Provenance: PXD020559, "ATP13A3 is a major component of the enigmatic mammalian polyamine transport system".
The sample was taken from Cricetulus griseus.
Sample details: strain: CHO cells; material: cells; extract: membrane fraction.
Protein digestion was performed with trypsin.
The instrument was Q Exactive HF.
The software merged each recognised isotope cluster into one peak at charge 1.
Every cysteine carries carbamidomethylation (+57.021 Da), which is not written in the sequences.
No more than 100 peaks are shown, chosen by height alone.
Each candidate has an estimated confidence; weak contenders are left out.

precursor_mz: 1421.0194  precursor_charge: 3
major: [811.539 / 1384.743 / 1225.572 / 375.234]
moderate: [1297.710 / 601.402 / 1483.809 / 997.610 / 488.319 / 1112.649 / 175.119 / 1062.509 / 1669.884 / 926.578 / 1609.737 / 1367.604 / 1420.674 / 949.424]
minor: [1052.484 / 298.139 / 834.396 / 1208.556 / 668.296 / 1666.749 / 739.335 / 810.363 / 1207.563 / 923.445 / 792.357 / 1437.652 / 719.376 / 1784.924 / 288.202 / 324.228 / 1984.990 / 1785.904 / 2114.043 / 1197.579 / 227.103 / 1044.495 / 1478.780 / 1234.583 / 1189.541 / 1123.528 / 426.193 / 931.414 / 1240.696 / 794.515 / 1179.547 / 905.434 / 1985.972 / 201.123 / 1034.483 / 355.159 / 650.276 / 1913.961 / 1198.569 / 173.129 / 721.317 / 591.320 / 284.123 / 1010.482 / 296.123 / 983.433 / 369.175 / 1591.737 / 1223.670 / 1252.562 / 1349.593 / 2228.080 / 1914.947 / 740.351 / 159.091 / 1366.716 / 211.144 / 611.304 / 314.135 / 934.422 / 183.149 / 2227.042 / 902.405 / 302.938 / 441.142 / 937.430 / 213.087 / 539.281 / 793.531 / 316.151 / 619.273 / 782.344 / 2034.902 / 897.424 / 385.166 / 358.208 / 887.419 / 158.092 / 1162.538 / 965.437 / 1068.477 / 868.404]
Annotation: y1 +R 175.119 | y2 +L 288.202 | y3 +S 375.234 | y4 +I 488.319 | y5 +L 601.402 | y7 +PI 811.539 | y8 +D 926.578 | y9 +A 997.610 | y11 +QD 1240.696 | y12 +G 1297.710 | y13 +S 1384.743 | y14 +V 1483.809 | y15 +W 1669.884 | y16 +D 1784.924 | y17 +E 1913.961 | y18 +A 1984.990 | y19 +E 2114.043 | b5 591.320 | b6 +Q 719.376 | b7 +D 834.396 | b8 +D 949.424 | b9 +L 1062.509 | b10 +Y 1225.572 | b12 +PD 1437.652 | b14 +TA 1609.737 | b15 +G 1666.749 | b19 2034.902 | y1-NH3 158.092 | y3-NH3 358.208 | y7-H2O 793.531 | y7-NH3 794.515 | y11-NH3 1223.670 | y13-H2O 1366.716 | b3-NH3 314.135 | b8-H2O 931.414 | b9-H2O 1044.495 | b10-H2O 1207.563 | b10-NH3 1208.556 | b14-H2O 1591.737 | a10 1197.579 | internal IS-CO 173.129 | internal PI-CO 183.149 | internal IS 201.123 | internal PI 211.144 | internal PD 213.087 | internal PE 227.103 | internal GPE 284.123 | internal PEA 298.139 | internal SDL 316.151 | internal PIL 324.228 | internal AGPE 355.159 | internal PEAA 369.175 | internal PDTA 385.166 | internal PEAALE 611.304 | immonium W 159.091 | a10 iso1 1198.569 | y16 iso1 1785.904 | y17 iso1 1914.947 | y18 iso1 1985.972
Interpretation: KSDLFQDDLYPDTAGPEAALEAEDWVSGQDADPILISLR
Reliability: 99%
Could also be: n/a
Monoisotopic mass: 4260.0386 Da | Precursor mass error: -0.5 ppm | Explained intensity: 81% | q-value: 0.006